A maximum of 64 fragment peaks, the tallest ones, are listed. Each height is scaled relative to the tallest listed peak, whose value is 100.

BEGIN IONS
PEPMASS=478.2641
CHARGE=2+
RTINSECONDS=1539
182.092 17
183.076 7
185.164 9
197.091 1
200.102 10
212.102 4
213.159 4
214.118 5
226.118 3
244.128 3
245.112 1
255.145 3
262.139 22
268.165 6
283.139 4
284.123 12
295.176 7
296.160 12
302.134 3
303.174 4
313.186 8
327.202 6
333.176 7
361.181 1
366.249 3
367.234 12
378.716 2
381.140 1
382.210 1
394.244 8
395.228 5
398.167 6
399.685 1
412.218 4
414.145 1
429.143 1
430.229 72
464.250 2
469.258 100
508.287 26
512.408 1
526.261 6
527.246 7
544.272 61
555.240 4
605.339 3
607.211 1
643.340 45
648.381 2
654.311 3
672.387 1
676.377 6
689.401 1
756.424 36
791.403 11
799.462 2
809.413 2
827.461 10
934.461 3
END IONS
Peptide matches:
  QALVNPADK: almost certain, 99%
Modified residues: none
Matched intensity: 90%
Bond coverage: 8 of 8
From protein: NADH-ubiquinone oxidoreductase 30.4 kDa subunit-like protein (CTHT_0043400, G0S8U1)
Protein positions: 67-75
Protein's organism: Chaetomium thermophilum
Observed mass: 954.514 Da
Order not fixed by the main ion series: none
Assignments:
| m/z | ion |
|---|---|
| 262.139 | y2 |
| 333.176 | y3 |
| 430.229 | y4 |
| 544.272 | y5 |
| 643.340 | y6 |
| 756.424 | y7 |
| 378.716 | y7++ |
| 827.461 | y8 |
| 200.102 | b2 |
| 313.186 | b3 |
| 809.413 | b8 |
| 244.128 | y2-H2O |
| 245.112 | y2-NH3 |
| 412.218 | y4-H2O |
| 526.261 | y5-H2O |
| 527.246 | y5-NH3 |
| 182.092 | b2-H2O |
| 183.076 | b2-NH3 |
| 295.176 | b3-H2O |
| 296.160 | b3-NH3 |
| 394.244 | b4-H2O |
| 395.228 | b4-NH3 |
| 508.287 | b5-H2O |
| 605.339 | b6-H2O |
| 676.377 | b7-H2O |
| 791.403 | b8-H2O |
| 469.258 | precursor-H2O++ |
| 185.164 | internal LV-CO |
| 212.102 | internal NP |
| 213.159 | internal LV |
| 214.118 | internal VN |
| 283.139 | internal NPA |
| 284.123 | internal PAD |
| 327.202 | internal LVN |
| 382.210 | internal VNPA |
| 398.167 | internal NPAD |

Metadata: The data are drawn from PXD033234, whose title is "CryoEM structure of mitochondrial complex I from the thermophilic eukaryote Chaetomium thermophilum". The sample analysed here came from Thermochaetoides thermophila. Sample details: material: purified mitochondrial complex I. For digestion, trypsin was used. Note that the data were acquired on Orbitrap Fusion Lumos with HCD fragmentation.